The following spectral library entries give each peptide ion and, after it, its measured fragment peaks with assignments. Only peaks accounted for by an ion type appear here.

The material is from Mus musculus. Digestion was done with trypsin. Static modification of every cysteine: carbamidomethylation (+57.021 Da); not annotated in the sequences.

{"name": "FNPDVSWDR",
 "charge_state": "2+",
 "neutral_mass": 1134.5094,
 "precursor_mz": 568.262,
 "data": [[120.0809, 10000, "imm(F)"], [158.0917, 485, "y1-NH3"], [159.0913, 589, "imm(W)"], [175.1191, 3391, "y1"], [185.0918, 961, "int(PD-CO)"], [213.0866, 3037, "int(PD)"], [234.1228, 867, "a2"], [245.0922, 2329, "b2-NH3"], [262.1184, 2585, "b2"], [290.1458, 368, "y2"], [312.1540, 854, "int(PDV)"], [437.7055, 3706, "y7^2"], [476.2223, 1066, "y3"], [563.2561, 3721, "y4"], [662.3252, 6362, "y5"], [777.3519, 3787, "y6"], [874.4047, 9995, "y7"]]}
Confidence in the match: firm, 99%

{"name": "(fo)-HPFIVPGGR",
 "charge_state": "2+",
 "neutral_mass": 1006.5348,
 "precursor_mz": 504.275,
 "data": [[110.0715, 9356, "imm(H)"], [120.0810, 10000, "imm(F)"], [166.0613, 8085, "b1"], [175.1190, 4770, "y1"], [217.1334, 3345, "int(PF-CO)"], [235.1210, 2193, "a2"], [245.1285, 4684, "int(PF)"], [263.1138, 1412, "b2"], [358.2135, 2893, "int(PFI)"], [369.1880, 1931, "y4-NH3"], [382.1861, 1992, "a3"], [386.2143, 7307, "y4"], [410.1797, 2096, "b3"], [421.7490, 2285, "y8^2"], [485.2841, 4878, "y5"], [598.3666, 7799, "y6"], [745.4349, 6501, "y7"], [842.4869, 8253, "y8"]]}
Confidence in the match: good, 90%